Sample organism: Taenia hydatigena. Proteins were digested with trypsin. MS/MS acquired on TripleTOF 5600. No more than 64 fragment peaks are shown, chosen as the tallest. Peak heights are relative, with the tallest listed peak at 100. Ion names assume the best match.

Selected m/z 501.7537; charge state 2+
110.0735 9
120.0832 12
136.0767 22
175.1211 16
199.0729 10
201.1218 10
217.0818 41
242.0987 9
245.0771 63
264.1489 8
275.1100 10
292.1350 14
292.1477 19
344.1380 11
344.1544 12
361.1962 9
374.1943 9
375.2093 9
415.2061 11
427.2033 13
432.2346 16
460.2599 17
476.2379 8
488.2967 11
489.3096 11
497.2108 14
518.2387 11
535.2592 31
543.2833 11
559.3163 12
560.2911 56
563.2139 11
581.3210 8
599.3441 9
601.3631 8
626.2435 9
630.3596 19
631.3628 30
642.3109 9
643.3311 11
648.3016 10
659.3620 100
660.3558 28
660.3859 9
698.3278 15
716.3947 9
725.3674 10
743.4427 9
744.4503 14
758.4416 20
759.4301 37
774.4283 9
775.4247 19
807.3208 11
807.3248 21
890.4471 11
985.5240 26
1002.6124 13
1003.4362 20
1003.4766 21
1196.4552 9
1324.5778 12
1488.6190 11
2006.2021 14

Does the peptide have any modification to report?
Negative.

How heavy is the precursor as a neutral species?
By the relation M = (m/z − 1.00728) × 2, M is 1001.493 Da.

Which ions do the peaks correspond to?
{"y1 +R": 175.12, "y2 +W": 361.20, "y3 +A": 432.23, "y4 +Q": 560.29, "y5 +V": 659.36, "y6 +V": 758.44, "b2 +DE": 245.08, "b6": 642.31, "y3-NH3": 415.21, "a2": 217.08}

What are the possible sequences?
DEVVQAWR (0.99)

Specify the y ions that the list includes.
y1, y2, y3, y4, y5 and y6.

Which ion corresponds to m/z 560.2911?
mz=560.2911; ion=y4; description=the last 4 residues (QAWR), charge 1+

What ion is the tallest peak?
mz=659.3620; ion=y5; description=the last 5 residues (VQAWR), charge 1+